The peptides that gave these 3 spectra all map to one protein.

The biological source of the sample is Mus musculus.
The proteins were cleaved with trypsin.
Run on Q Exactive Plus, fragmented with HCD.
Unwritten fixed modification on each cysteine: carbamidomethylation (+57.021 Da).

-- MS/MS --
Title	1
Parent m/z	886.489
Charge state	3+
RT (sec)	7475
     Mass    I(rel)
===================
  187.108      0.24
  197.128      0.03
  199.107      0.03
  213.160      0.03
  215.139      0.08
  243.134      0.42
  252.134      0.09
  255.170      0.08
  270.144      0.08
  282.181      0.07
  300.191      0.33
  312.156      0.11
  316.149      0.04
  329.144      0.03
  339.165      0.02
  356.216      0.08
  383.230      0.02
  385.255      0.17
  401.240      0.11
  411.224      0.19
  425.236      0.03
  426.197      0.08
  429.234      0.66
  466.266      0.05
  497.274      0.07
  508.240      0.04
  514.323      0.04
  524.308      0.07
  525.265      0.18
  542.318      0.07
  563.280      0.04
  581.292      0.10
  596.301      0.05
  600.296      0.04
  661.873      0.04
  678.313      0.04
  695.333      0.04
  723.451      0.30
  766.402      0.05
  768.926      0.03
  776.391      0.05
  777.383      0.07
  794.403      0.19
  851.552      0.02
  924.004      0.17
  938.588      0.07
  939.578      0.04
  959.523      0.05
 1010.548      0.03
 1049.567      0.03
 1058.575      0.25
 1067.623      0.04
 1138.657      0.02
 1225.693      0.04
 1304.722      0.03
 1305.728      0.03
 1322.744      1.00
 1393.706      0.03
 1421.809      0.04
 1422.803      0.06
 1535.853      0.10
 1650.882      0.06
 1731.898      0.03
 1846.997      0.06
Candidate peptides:
1. SVIEIPTAPVDNVPSAESKPQIPIR	99%
Peak labels: 187.11 -> b2, 197.13 -> int. PV, 199.11 -> int. PT, 213.16 -> int. VI, 215.14 -> int. IE-CO, 243.13 -> int. IE, 252.13 -> int. PTA-H2O, 270.14 -> int. PTA, 282.18 -> b3-H2O, 300.19 -> b3, 312.16 -> int. PVD, 329.14 -> int. VDN, 356.22 -> int. IEI, 383.23 -> int. IPTA, 385.26 -> y3, 401.24 -> a4, 411.22 -> b4-H2O, 426.20 -> int. PVDN, 429.23 -> b4, 466.27 -> int. PTAPV, 514.32 -> a5, 524.31 -> b5-H2O, 525.27 -> int. PVDNV, 542.32 -> b5, 581.29 -> int. PTAPVD, 600.30 -> int. PSAESK, 661.87 -> y12++, 723.45 -> y6, 851.55 -> y7, 924.00 -> y17++, 959.52 -> y18++, 1049.57 -> y20-H2O++, 1058.58 -> y20++, 1067.62 -> y9, 1138.66 -> y10, 1225.69 -> y11, 1304.72 -> y12-H2O, 1305.73 -> y12-H2O isotope, 1322.74 -> y12, 1421.81 -> y13, 1422.80 -> y13 isotope, 1535.85 -> y14, 1650.88 -> y15, 1847.00 -> y17

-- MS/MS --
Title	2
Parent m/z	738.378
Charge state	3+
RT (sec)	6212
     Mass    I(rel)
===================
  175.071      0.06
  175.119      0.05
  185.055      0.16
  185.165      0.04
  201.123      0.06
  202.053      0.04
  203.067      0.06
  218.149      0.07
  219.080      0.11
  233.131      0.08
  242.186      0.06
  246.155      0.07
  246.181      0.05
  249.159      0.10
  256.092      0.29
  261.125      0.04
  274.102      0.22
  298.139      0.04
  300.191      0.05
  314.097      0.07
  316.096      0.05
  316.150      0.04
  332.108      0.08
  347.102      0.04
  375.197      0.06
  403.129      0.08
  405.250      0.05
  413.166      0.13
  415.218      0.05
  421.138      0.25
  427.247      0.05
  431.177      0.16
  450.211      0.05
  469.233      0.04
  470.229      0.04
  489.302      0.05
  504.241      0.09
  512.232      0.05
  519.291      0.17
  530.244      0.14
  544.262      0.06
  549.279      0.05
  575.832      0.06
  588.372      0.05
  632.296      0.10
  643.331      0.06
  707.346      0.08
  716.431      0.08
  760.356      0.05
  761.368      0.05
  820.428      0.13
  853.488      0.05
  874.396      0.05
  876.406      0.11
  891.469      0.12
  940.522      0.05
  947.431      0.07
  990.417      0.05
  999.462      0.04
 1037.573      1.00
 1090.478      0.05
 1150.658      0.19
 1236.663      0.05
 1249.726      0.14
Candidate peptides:
1. DSAM(+15.99)IDDTVVIPSHQVSALAK	99%
Peak labels: 175.07 -> a2, 185.06 -> b2-H2O, 201.12 -> y2-NH3, 203.07 -> b2, 218.15 -> y2, 219.08 -> int. AM(+15.99), 233.13 -> int. M(+15.99)I-CO, 256.09 -> b3-H2O, 261.13 -> int. M(+15.99)I, 274.10 -> b3, 298.14 -> int. DTV-H2O, 300.19 -> int. TVV, 314.10 -> int. DDT-H2O, 316.15 -> int. DTV, 332.11 -> int. DDT, 403.13 -> b4-H2O, 415.22 -> int. DTVV, 421.14 -> b4, 427.25 -> y8++, 431.18 -> int. DDTV, 450.21 -> int. PSHQ, 489.30 -> y5, 519.29 -> y10++, 549.28 -> int. PSHQV, 575.83 -> y11++, 588.37 -> y6, 716.43 -> y7, 853.49 -> y8, 940.52 -> y9, 999.46 -> b10-CH4SO, 1037.57 -> y10, 1150.66 -> y11, 1249.73 -> y12

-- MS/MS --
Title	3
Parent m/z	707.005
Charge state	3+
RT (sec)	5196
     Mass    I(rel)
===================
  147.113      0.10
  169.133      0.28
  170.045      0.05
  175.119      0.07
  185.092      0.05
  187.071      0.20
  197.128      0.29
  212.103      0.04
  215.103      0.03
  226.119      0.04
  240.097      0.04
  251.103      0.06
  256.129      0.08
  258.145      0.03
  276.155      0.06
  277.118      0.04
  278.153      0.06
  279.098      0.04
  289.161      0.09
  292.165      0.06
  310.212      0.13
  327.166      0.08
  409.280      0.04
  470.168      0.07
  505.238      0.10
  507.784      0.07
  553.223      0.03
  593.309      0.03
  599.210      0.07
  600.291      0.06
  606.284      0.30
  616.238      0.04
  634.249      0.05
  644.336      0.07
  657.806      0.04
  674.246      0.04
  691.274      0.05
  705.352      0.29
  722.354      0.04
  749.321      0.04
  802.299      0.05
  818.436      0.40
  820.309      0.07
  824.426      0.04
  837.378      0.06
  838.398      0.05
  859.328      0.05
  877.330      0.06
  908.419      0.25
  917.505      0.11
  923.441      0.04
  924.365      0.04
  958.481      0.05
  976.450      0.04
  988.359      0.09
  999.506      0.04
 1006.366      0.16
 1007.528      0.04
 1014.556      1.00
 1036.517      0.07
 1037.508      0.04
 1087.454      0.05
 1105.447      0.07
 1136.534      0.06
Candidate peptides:
1. QM(+15.99)AGTEGEGEVPVLVTSENR	99%
Peak labels: 169.13 -> int. VP-CO, 175.12 -> y1, 187.07 -> int. EG, 197.13 -> int. VP, 212.10 -> b2-CH4SO, 289.16 -> y2, 310.21 -> int. PVL, 409.28 -> int. VPVL, 505.24 -> y4, 507.78 -> y9++, 606.28 -> y5, 616.24 -> b6-H2O, 634.25 -> b6, 674.25 -> b7-NH3, 691.27 -> b7, 705.35 -> y6, 802.30 -> b8-H2O, 818.44 -> y7, 820.31 -> b8, 859.33 -> b9-H2O, 877.33 -> b9, 917.51 -> y8, 988.36 -> b10-H2O, 1014.56 -> y9, 1105.45 -> b11

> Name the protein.
Ankyrin-2 (Ank2, Q8C8R3).